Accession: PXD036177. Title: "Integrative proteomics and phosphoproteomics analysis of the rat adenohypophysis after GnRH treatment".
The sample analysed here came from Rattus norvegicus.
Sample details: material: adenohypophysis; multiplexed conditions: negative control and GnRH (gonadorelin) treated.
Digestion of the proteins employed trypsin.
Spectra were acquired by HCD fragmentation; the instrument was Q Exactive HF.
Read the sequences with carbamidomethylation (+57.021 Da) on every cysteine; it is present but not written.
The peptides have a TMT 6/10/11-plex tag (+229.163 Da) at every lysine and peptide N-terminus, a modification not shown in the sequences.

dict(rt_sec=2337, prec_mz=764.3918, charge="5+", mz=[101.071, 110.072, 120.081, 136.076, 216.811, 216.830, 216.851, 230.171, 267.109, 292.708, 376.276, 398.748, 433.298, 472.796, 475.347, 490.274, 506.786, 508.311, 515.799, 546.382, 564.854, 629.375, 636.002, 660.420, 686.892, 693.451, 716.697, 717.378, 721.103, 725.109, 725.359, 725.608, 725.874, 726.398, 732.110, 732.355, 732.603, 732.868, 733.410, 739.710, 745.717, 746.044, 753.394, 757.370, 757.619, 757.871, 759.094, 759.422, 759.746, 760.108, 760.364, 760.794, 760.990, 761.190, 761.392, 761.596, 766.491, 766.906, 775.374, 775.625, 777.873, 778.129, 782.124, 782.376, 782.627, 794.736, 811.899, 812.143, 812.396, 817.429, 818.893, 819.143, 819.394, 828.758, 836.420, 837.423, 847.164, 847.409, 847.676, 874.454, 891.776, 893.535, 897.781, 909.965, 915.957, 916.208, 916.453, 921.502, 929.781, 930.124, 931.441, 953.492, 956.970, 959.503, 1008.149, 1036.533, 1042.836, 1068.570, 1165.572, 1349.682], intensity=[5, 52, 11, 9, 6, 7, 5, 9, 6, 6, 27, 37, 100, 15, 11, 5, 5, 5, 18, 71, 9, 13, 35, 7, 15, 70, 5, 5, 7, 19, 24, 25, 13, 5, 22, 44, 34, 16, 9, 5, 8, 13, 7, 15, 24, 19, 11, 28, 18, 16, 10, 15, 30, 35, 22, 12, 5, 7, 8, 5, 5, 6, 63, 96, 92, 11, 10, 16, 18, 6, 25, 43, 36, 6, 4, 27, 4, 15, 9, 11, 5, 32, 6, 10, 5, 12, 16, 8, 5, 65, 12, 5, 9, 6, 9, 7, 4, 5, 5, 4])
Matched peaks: 376.276 is y1 +K | 433.298 is y2 +G | 546.382 is y3 +L | 693.451 is y4 +F | 893.535 is y6 +EA | 515.799 is y7²⁺ +H | 956.970 is y14²⁺ | 1008.149 is y24³⁺ | 292.708 is b3²⁺ +VVR | 398.748 is b5²⁺ +PD | 506.786 is b7²⁺ +SE | 953.492 is b15²⁺ | 636.002 is b15³⁺ | 716.697 is b17³⁺ +NQ | 745.717 is b18³⁺ +S | 794.736 is b19³⁺ +F | 837.423 is b20³⁺ +Q | 891.776 is b21³⁺ +Y | 930.124 is b22³⁺ +D | 760.794 is prec-H2O⁵⁺ | 760.990 is prec-NH3⁵⁺ | 101.071 is immonium Q | 110.072 is immonium H | 120.081 is immonium F | 136.076 is immonium Y | 230.171 is tag ion | 761.190 is prec-NH3⁵⁺+i | 761.392 is prec-NH3⁵⁺+2i | 761.596 is prec-NH3⁵⁺+3i
Sequences that fit: {"VVRPDSELGERPPEDNQSFQYDHEAFLGK": 0.99}
PTMs: only the fixed ones; Elemental formula: C163[13C]8H259N43[15N]2O54; Mass error: +3.0 ppm